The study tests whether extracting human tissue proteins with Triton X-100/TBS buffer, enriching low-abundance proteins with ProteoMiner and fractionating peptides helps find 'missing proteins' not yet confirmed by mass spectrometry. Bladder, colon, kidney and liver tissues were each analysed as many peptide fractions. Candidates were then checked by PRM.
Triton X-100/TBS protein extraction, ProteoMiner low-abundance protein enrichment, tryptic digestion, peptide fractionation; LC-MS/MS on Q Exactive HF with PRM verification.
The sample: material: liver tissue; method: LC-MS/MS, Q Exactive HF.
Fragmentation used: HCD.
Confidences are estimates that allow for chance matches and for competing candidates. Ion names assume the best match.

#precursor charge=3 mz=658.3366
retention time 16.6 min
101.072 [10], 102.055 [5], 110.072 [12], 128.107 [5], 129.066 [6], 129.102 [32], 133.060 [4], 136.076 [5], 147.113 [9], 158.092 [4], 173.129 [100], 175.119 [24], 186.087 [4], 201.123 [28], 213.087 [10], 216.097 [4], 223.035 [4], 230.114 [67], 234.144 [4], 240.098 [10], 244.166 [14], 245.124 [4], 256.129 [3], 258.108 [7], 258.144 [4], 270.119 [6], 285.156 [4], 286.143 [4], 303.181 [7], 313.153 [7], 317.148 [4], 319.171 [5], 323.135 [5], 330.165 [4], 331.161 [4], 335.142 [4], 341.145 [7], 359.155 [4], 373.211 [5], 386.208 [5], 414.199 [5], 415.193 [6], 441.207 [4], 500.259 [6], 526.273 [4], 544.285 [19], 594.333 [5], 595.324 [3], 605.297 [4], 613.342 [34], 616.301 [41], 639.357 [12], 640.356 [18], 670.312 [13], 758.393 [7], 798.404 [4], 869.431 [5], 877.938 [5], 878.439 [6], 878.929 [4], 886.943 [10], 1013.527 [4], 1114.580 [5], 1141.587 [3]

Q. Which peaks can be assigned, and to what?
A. 101.072 Q immonium, 102.055 E immonium, 133.060 y1, 158.092 int GQ-CO, 173.129 a2, 186.087 int GQ, 201.123 b2, 213.087 y2-NH3, 216.097 int TN, 230.114 y2, 240.098 int EQ-H2O, 256.129 int GTP, 258.108 int EQ, 313.153 y3-H2O, 317.148 int TTN, 330.165 b3, 331.161 y3, 341.145 int EQT-H2O, 359.155 int EQT, 441.207 int PGQGT, 670.312 y7, 758.393 y15++, 798.404 y8, 877.938 y17-H2O++, 878.439 y17-NH3++, 886.943 y17++, 1141.587 y11

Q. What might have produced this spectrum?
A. TVEQTATTTNKKPGQGTPN, probability 99%

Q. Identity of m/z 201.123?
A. The peak at m/z 201.123 is assigned to b2, which represents the first 2 residues (TV), charge 1+.

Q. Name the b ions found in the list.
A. b2 and b3.

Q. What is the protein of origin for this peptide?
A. U2 small nuclear ribonucleoprotein B'' (SNRPB2, P08579), residues 112 to 130.